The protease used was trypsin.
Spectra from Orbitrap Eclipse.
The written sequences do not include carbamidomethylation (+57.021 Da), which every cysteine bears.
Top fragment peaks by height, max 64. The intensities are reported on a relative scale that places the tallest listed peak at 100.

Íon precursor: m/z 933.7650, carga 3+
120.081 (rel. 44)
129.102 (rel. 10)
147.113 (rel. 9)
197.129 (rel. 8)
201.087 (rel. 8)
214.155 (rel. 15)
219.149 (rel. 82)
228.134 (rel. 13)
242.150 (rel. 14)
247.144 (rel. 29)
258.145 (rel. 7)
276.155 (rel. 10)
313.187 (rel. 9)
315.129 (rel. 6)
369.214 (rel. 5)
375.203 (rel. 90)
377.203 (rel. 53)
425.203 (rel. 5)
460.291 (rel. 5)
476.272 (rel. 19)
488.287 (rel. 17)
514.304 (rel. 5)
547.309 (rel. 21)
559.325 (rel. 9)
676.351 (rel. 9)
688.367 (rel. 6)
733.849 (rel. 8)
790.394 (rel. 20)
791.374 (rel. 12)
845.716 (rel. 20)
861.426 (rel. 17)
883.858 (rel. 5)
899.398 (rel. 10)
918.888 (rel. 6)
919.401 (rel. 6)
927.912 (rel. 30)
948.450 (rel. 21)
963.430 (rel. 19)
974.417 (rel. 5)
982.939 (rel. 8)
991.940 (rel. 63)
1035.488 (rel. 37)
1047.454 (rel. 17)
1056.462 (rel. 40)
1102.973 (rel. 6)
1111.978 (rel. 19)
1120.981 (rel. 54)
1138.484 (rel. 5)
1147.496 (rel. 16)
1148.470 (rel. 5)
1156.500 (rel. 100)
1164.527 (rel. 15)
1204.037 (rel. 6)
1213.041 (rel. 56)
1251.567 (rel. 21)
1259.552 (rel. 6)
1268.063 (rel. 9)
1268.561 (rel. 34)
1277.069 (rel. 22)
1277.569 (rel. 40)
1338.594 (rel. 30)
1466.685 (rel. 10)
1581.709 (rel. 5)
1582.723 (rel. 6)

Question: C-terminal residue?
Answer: K (lysine).

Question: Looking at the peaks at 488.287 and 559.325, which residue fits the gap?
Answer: The spacing of 71.038 matches alanine (A), whose residue mass is 71.037.

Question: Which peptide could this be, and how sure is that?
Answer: FVQLAEEGAGSEDKSSESSANEAVTEK (99%)

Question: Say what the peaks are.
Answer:
120.081	imm(F)
129.102	y1-H2O+
147.113	y1+
201.087	internal AE
214.155	internal QL-CO
219.149	a2+
228.134	internal VQ
242.150	internal QL
247.144	b2+
258.145	y2-H2O+
276.155	y2+
313.187	internal QLA
315.129	internal ANE
375.203	b3+
377.203	y3+
460.291	a4+
476.272	y4+
488.287	b4+
547.309	y5+
559.325	b5+
676.351	y6+
688.367	b6+
733.849	y14++
790.394	y7+
791.374	y15++
861.426	y8+
899.398	y17++
919.401	y18-NH3++
927.912	y18++
948.450	y9+
963.430	y19++
982.939	y20-H2O++
991.940	y20++
1035.488	y10+
1047.454	y21-H2O++
1056.462	y21++
1111.978	y22-H2O++
1120.981	y22++
1147.496	y11-NH3+
1156.500	y23++
1164.527	y11+
1204.037	y24-H2O++
1213.041	y24++
1251.567	y12+
1268.063	y25-H2O++
1268.561	y25-NH3++
1277.069	y25++
1277.569	y25++ iso1
1338.594	y13+
1466.685	y14+
1581.709	y15+
1582.723	y15+ iso1

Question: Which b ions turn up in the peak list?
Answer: b2, b3, b4, b5 and b6.

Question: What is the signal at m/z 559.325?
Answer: The peak at m/z 559.325 belongs to b5+, i.e. the first 5 residues (FVQLA), charge 1+.